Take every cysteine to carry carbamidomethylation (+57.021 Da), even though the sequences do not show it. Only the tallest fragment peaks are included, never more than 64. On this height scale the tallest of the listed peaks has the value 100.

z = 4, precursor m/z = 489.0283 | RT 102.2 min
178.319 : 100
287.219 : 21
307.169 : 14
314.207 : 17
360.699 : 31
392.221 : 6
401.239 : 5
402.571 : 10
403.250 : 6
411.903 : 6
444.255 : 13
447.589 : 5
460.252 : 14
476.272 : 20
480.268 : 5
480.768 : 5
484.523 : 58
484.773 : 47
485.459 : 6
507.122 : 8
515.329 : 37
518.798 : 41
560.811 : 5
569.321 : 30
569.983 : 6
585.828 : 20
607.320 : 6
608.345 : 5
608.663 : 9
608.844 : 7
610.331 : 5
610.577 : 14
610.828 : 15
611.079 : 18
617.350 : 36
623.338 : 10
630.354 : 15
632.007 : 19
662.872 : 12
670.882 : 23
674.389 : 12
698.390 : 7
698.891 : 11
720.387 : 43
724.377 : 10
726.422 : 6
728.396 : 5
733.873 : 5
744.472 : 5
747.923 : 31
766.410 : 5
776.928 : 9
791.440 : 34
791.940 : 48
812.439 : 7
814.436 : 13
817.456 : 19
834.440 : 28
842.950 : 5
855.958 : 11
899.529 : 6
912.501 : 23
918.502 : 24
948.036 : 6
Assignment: LRDIDGIVHTIPFSEIK
Estimated probability: 99%
PTMs: none; Chemical formula: C89H145N23O26; Calculated monoisotopic mass: 1952.0731 Da; Cleavages seen: 14 of 16; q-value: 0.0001; Observed mass: 1952.084 Da
What each peak is:
* 476.272 = y4
* 623.338 = y5
* 720.387 = y6
* 360.699 = y6++
* 585.828 = y10++
* 670.882 = y12++
* 447.589 = y12+++
* 728.396 = y13++
* 460.252 = z4
* 607.320 = z5
* 817.456 = z7
* 918.502 = z8
* 662.872 = z12++
* 776.928 = z14++
* 834.440 = z15++
* 307.169 = b5++
* 392.221 = b7++
* 560.811 = b10++
* 617.350 = b11++
* 411.903 = b11+++
* 444.255 = b12+++
* 287.219 = c2
* 515.329 = c4
* 630.354 = c5
* 899.529 = c8
* 518.798 = c9++
* 569.321 = c10++
* 674.389 = c12++
* 747.923 = c13++
* 791.440 = c14++
* 855.958 = c15++
* 912.501 = c16++
* 766.410 = b7-NH3
* 608.345 = b11-H2O++
* 401.239 = c3-H
* 484.523 = p-H2O++++
* 484.773 = p-NH3++++
* 608.844 = b11-H2O++ M+1
* 791.940 = c14++ M+1

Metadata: Sample conditions: organism: Homo sapiens; method: Orbitrap Fusion Lumos, trypsin digest, EThcD. Proteins were digested with trypsin. Precursors were fragmented using EThcD.